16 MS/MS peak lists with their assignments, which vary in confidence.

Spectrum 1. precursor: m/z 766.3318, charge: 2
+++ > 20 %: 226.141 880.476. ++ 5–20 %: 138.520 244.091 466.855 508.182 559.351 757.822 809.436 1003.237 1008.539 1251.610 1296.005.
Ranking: {"MC[Methylthio]NEQAYSLAVEK": 0.90}
Chemical formula: C63H102N16O22S3
Precursor mass error: -1.7 ppm
Share of listed intensity explained: 36%
Specificity: one end was not made by the enzyme
Explained peaks: 880.476 -> y8, 809.436 -> y7, 757.822 -> precursor-NH3²⁺, 1008.539 -> y9, 1251.610 -> y11, 559.351 -> y5

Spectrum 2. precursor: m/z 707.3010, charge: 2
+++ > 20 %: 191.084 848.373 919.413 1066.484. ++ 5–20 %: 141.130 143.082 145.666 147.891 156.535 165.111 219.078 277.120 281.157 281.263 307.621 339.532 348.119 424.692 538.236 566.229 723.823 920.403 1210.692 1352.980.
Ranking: {"SMEFAPC[Methylthio]QVEAR": 0.85, "other": 0.15}
Chemical formula: C58H92N16O19S3
Precursor mass error: -0.9 ppm
Share of listed intensity explained: 66%
Specificity: one end was not made by the enzyme
Explained peaks: 848.373 -> y7, 919.413 -> y8, 191.084 -> a2, 1066.484 -> y9, 424.692 -> y7²⁺, 219.078 -> b2, 348.119 -> b3, 277.120 -> internal EF, 566.229 -> b5, 538.236 -> a5

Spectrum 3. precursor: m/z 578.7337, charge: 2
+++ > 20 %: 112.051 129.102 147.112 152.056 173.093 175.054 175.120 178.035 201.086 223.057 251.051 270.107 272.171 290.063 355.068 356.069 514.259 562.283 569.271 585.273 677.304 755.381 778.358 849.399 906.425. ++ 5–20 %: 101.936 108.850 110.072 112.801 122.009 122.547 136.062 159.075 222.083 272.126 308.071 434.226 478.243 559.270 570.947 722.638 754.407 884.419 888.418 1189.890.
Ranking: {"C[Methylthio]TGATDGATADK": 0.99}
Chemical formula: C43H73N13O20S2
Precursor mass error: -0.7 ppm
Share of listed intensity explained: 41%
Specificity: one end was not made by the enzyme
Explained peaks: 906.425 -> y10, 223.057 -> a2, 778.358 -> y8, 290.063 -> b3-H2O, 562.283 -> y6, 251.051 -> b2, 129.102 -> y1-H2O, 677.304 -> y7, 849.399 -> y9, 147.112 -> y1, 308.071 -> b3, 122.009 -> a1, 888.418 -> y10-H2O, 434.226 -> y4

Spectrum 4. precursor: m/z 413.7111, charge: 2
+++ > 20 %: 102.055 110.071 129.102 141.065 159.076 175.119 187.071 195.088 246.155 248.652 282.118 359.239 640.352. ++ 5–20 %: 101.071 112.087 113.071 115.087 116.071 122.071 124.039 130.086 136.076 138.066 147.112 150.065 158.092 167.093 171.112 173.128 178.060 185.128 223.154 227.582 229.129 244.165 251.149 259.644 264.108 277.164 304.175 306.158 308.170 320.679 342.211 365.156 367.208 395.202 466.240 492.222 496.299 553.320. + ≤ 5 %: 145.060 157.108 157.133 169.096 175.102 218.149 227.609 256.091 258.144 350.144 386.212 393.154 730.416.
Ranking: {"GESGHLAR": 0.99}
Chemical formula: C33H55N13O12
Precursor mass error: -2.0 ppm
Share of listed intensity explained: 67%
Specificity: one end was not made by the enzyme
Explained peaks: 110.071 -> immonium H, 175.119 -> y1, 359.239 -> y3, 159.076 -> a2, 282.118 -> internal SGH, 246.155 -> y2, 248.652 -> y4²⁺, 195.088 -> internal GH, 102.055 -> immonium E, 640.352 -> y6, 187.071 -> b2, 158.092 -> y1-NH3, 251.149 -> internal HL, 553.320 -> y5, 264.108 -> internal SGH-H2O, 496.299 -> y4, 223.154 -> internal HL-CO, 167.093 -> internal GH-CO, 229.129 -> y2-NH3, 308.170 -> internal GHL, 395.202 -> internal SGHL, 112.087 -> immonium R-NH3, 277.164 -> y5²⁺, 320.679 -> y6²⁺, 342.211 -> y3-NH3, 185.128 -> internal LA, 157.133 -> internal LA-CO, 256.091 -> b3-H2O, 157.108 -> y1-H2O, 145.060 -> internal SG

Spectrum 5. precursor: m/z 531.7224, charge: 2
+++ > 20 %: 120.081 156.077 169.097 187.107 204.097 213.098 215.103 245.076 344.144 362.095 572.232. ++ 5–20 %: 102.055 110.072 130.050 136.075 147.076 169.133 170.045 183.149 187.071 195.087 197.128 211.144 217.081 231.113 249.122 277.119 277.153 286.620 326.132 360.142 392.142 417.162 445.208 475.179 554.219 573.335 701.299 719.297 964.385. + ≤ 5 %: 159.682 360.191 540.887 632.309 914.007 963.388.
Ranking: {"VDEFPLC[Methylthio]GH": 0.99}
Chemical formula: C46H67N11O14S2
Precursor mass error: -0.7 ppm
Share of listed intensity explained: 78%
Specificity: one end was not made by the enzyme
Explained peaks: 215.103 -> b2, 572.232 -> y5, 362.095 -> y3, 156.077 -> y1, 213.098 -> y2, 187.107 -> a2, 344.144 -> b3, 245.076 -> internal DE, 120.081 -> immonium F, 211.144 -> internal PL, 110.072 -> immonium H, 719.297 -> y6, 417.162 -> internal PLC[Methylthio]G, 475.179 -> y4, 183.149 -> internal PL-CO, 286.620 -> y5²⁺, 102.055 -> immonium E, 249.122 -> internal EF-CO, 392.142 -> internal DEF, 195.087 -> y2-H2O, 360.142 -> internal PLC[Methylthio], 217.081 -> internal DE-CO, 326.132 -> b3-H2O, 277.119 -> internal EF

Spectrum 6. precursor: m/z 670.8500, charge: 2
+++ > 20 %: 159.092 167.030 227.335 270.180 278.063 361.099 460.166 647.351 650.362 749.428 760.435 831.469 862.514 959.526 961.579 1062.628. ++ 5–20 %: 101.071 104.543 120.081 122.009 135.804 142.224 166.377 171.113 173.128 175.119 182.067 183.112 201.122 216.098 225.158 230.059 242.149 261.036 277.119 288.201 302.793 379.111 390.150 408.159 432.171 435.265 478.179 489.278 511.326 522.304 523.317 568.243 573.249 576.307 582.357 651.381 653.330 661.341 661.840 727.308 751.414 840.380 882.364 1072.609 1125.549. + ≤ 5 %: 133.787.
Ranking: {"C[Methylthio]QTVIVQSFLR isolated at M+1": 0.99}
Chemical formula: C58H98N16O16S2
Share of listed intensity explained: 55%
Explained peaks: 862.514 -> y7, 1062.628 -> y9, 749.428 -> y6, 278.063 -> b2, 361.099 -> b3-H2O, 961.579 -> y8, 460.166 -> b4-H2O, 650.362 -> y5, 261.036 -> b2-NH3, 379.111 -> b3, 522.304 -> y4, 216.098 -> internal QS, 175.119 -> y1, 478.179 -> b4, 183.112 -> internal TV-H2O, 661.840 -> precursor-NH3²⁺, 122.009 -> a1, 173.128 -> internal TV-CO, 573.249 -> b5-H2O, 101.071 -> immonium Q, 201.122 -> internal TV, 288.201 -> y2, 120.081 -> immonium F, 661.341 -> precursor-H2O²⁺

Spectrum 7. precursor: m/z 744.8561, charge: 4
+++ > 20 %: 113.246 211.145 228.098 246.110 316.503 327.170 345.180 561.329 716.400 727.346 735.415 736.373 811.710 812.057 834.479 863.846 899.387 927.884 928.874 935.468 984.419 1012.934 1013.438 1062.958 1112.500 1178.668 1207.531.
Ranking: {"SGTVPTPLVVGLGAAC[Methylthio]EVAQQEMEYDHK isolated at M+1": 0.90}
Chemical formula: C127H203N33O43S3
Share of listed intensity explained: 60%
Explained peaks: 927.884 -> y16²⁺, 1013.438 -> y18²⁺ isotope, 327.170 -> b4-H2O, 228.098 -> b3-H2O, 834.479 -> b9-H2O, 984.419 -> y17²⁺, 811.710 -> y22³⁺, 246.110 -> b3, 345.180 -> b4, 863.846 -> y14²⁺, 211.145 -> internal PL, 1012.934 -> y18²⁺, 1178.668 -> b13, 735.415 -> b8-H2O

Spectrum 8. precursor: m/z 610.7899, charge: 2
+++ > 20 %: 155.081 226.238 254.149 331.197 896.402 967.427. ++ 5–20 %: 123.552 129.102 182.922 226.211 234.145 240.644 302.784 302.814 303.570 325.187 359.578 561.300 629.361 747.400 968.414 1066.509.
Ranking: {"PGVAC[Methylthio]SVSQAQK": 0.90}
Chemical formula: C49H85N15O17S2
Precursor mass error: -3.0 ppm
Share of listed intensity explained: 41%
Explained peaks: 155.081 -> b2, 967.427 -> y9, 896.402 -> y8, 254.149 -> b3, 561.300 -> y5, 325.187 -> b4, 747.400 -> y7, 1066.509 -> y10, 129.102 -> y1-H2O

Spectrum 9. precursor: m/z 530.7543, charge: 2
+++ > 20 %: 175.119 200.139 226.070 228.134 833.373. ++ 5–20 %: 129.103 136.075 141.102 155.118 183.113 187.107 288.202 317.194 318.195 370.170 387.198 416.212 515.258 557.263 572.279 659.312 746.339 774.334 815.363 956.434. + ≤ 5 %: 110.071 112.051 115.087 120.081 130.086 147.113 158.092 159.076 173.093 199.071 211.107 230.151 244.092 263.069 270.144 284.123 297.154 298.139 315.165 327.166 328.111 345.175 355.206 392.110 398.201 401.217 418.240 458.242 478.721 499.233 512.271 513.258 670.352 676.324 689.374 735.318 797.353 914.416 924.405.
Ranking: {"NISSSGGAPDR": 0.99}
Chemical formula: C41H69N15O18
Precursor mass error: -0.4 ppm
Share of listed intensity explained: 60%
Specificity: one end was not made by the enzyme
Explained peaks: 200.139 -> a2, 833.373 -> y9, 175.119 -> y1, 228.134 -> b2, 746.339 -> y8, 659.312 -> y7, 572.279 -> y6, 370.170 -> y3-NH3, 515.258 -> y5, 815.363 -> y9-H2O, 387.198 -> y3, 211.107 -> b2-NH3, 297.154 -> b3-H2O, 284.123 -> internal APD, 315.165 -> b3, 158.092 -> y1-NH3, 458.242 -> y4, 298.139 -> b3-NH3

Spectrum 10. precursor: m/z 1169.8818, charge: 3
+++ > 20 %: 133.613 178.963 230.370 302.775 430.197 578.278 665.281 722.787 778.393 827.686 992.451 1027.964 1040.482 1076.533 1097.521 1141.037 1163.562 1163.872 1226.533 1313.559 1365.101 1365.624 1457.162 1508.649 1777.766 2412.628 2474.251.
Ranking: {"SNLDPSNVDSLFYAAQASQALSGC[Methylthio]EISISNETK isolated at M+2": 0.60, "other": 0.40}
Explained peaks: 578.278 -> y5, 778.393 -> y7, 1313.559 -> y12, 1226.533 -> y11, 430.197 -> b4

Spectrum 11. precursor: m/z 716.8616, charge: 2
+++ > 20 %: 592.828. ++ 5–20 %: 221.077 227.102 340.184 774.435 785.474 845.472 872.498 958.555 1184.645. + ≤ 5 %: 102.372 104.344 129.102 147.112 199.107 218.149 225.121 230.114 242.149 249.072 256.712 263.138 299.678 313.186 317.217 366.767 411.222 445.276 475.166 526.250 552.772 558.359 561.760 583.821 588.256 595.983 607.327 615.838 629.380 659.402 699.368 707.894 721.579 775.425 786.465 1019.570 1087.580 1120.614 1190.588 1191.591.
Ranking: {"C[Methylthio]VPEIADTLGAVAK": 0.99}
Chemical formula: C61H105N15O20S2
Precursor mass error: -1.1 ppm
Share of listed intensity explained: 77%
Specificity: one end was not made by the enzyme
Explained peaks: 592.828 -> y12²⁺, 845.472 -> y9, 227.102 -> internal PE, 221.077 -> a2, 1184.645 -> y12, 958.555 -> y10, 774.435 -> y8, 340.184 -> internal PEI, 249.072 -> b2, 242.149 -> internal LGA, 659.402 -> y7, 583.821 -> y12-H2O²⁺, 445.276 -> y5, 526.250 -> internal PEIAD, 199.107 -> internal PE-CO, 218.149 -> y2, 558.359 -> y6, 411.222 -> internal PEIA, 588.256 -> b5, 129.102 -> y1-H2O, 475.166 -> b4, 317.217 -> y3, 147.112 -> y1

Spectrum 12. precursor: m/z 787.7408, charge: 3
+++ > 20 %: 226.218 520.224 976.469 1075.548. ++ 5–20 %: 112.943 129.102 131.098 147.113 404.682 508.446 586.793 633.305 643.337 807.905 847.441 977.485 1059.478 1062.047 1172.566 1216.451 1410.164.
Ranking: {"VAESC[Methylthio]KPGAGLLLVETLLDEEK isolated at M+1": 0.90}
Chemical formula: C102H174N24O35S2
Share of listed intensity explained: 54%
Explained peaks: 976.469 -> y8, 520.224 -> y4, 1075.548 -> y9, 847.441 -> y7, 643.337 -> b13²⁺, 586.793 -> b12²⁺, 129.102 -> y1-H2O, 1059.478 -> b11, 1172.566 -> b12, 633.305 -> y5, 147.113 -> y1, 807.905 -> b16²⁺

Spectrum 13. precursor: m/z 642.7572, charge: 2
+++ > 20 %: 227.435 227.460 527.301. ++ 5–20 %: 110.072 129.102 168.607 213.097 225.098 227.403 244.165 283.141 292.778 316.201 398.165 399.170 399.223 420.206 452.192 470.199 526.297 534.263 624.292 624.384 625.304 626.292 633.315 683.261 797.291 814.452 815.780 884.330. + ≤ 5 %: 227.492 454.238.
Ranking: {"SGAGGASNC[Methylthio]GTGSGR": 0.90}
Chemical formula: C45H77N19O21S2
Precursor mass error: +1.2 ppm
Share of listed intensity explained: 12%
Specificity: one end was not made by the enzyme
Explained peaks: 884.330 -> y9, 534.263 -> y6, 797.291 -> y8, 470.199 -> b7-H2O, 683.261 -> y7

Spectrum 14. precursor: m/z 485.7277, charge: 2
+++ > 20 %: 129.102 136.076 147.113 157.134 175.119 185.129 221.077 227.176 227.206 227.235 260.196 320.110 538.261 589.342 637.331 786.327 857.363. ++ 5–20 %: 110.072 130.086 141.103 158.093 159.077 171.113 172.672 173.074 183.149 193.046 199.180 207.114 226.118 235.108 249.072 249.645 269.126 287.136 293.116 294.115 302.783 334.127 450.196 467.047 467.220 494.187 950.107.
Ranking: {"LAC[Methylthio]VAYER": 0.99}
Chemical formula: C41H67N11O12S2
Precursor mass error: -0.4 ppm
Share of listed intensity explained: 64%
Specificity: one end was not made by the enzyme
Explained peaks: 157.134 -> a2, 786.327 -> y6, 175.119 -> y1, 185.129 -> b2, 538.261 -> y4, 857.363 -> y7, 221.077 -> internal C[Methylthio]V-CO, 637.331 -> y5, 320.110 -> internal AC[Methylthio]V, 136.076 -> immonium Y, 207.114 -> internal AY-CO, 467.220 -> y3, 450.196 -> y3-NH3, 249.072 -> internal C[Methylthio]V, 287.136 -> y2-NH3, 235.108 -> internal AY, 158.093 -> y1-NH3, 334.127 -> b3, 171.113 -> internal VA

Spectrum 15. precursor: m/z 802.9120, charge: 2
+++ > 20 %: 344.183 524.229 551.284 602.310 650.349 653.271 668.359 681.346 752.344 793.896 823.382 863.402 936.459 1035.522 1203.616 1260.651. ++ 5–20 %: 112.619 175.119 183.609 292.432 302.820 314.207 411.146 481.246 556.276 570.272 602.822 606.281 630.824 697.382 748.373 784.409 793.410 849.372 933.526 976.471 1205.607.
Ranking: {"ELTGPAVLAVELC[Methylthio]SR isolated at M+1": 0.99}
Chemical formula: C68H118N18O22S2
Share of listed intensity explained: 71%
Explained peaks: 936.459 -> y8, 823.382 -> y7, 681.346 -> y13²⁺, 1203.616 -> y11, 650.349 -> b7-H2O, 551.284 -> b6-H2O, 1260.651 -> y12, 752.344 -> y6, 653.271 -> y5, 602.310 -> y11²⁺, 344.183 -> b3, 1035.522 -> y9, 524.229 -> y4, 793.896 -> precursor-NH3²⁺, 668.359 -> b7, 793.410 -> precursor-H2O²⁺, 933.526 -> b10-H2O, 630.824 -> y12²⁺, 411.146 -> y3, 175.119 -> y1

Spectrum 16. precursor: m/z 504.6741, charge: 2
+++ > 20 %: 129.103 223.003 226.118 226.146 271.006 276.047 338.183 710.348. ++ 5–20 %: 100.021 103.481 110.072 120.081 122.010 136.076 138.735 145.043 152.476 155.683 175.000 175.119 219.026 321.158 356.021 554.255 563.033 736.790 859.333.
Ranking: {"C[Methylthio]C[Methylthio]GVTDYR": 0.99}
Chemical formula: C38H61N11O13S4
Precursor mass error: +0.3 ppm
Share of listed intensity explained: 47%
Specificity: one end was not made by the enzyme
Explained peaks: 338.183 -> y2, 710.348 -> y6, 271.006 -> a2, 122.010 -> a1, 554.255 -> y4, 175.119 -> y1, 321.158 -> y2-NH3, 859.333 -> y7, 356.021 -> b3, 136.076 -> immonium Y

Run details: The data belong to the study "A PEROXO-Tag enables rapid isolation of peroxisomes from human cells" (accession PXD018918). Origin (species): Homo sapiens. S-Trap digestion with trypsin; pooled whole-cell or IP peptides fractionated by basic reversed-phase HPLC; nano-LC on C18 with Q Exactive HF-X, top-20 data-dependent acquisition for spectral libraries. Sample details: strain: HEK293T; material: whole-cell lysate; extract: none (whole-cell digest); pool: Control-PEROXO and HA-PEROXO cells combined, high pH fractionated. Peptides were generated by digestion with trypsin. Instrument for these spectra: Q Exactive HF-X.